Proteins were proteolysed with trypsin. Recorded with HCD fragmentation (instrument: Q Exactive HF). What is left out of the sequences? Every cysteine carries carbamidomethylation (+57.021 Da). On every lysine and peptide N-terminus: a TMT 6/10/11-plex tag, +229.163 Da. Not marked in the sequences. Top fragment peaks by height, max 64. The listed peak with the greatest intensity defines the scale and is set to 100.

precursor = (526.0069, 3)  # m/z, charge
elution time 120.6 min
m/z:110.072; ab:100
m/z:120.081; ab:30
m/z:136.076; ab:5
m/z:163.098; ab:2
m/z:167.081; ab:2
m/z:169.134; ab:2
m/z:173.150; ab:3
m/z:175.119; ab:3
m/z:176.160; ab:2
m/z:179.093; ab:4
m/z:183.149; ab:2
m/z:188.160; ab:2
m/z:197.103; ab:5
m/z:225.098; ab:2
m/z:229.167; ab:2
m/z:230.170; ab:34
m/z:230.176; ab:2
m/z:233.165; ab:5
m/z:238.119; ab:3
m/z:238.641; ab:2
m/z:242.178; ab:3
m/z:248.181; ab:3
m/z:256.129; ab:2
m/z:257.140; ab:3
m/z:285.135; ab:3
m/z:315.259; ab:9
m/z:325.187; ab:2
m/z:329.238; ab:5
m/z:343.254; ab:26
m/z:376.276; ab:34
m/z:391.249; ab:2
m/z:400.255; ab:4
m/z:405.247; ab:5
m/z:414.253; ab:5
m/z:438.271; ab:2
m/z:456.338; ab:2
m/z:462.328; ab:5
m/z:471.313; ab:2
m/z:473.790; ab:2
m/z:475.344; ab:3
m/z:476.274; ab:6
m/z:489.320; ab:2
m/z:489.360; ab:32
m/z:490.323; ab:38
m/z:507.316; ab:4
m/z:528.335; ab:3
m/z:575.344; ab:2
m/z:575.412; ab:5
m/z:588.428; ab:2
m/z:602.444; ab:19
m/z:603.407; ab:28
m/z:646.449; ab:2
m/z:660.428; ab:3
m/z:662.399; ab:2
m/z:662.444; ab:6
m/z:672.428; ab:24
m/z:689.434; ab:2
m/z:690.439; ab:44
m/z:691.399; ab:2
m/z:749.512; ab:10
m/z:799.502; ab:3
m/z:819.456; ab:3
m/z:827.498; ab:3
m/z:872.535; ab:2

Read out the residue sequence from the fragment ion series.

The neutral mass is 1574.999 Da for the 3+ precursor at m/z 526.0069.

y series (read from the C-terminus; start 19.018, water plus a proton):
y1 376.276: +357.258 = K(+229.16)
y2 489.360: +113.084 = L/I
y3 602.444: +113.084 = L/I
y4 749.512: +147.068 = F
MH+ minus the last y ion: 826.49 = an unassigned stretch

The b ladder begins at 1.007 (a proton) and is read from the N-terminus:
b1 343.254: +342.247 = L/I with the terminal +229.16
b2 490.323: +147.069 = F
b3 603.407: +113.084 = L/I
b4 690.439: +87.032 = S
b5 827.498: +137.059 = H

Matched peptide: LFISHFLLK. Calculated mass: 1574.995 Da. These steps cannot tell L from I.

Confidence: 99%
Ion assignments:
m/z 110.07: immonium H
m/z 120.08: immonium F
m/z 197.10: SH-28 internal
m/z 225.10: SH internal
m/z 230.17: tag ion
m/z 257.14: HF-28 internal
m/z 285.14: HF internal
m/z 315.26: a1
m/z 343.25: b1
m/z 376.28: y1
m/z 405.25: b5-18(2+)
m/z 414.25: b5(2+)
m/z 462.33: a2
m/z 489.36: y2
m/z 490.32: b2
m/z 575.41: a3
m/z 602.44: y3
m/z 603.41: b3
m/z 662.44: a4
m/z 672.43: b4-18
m/z 690.44: b4
m/z 749.51: y4
m/z 799.50: a5
m/z 827.50: b5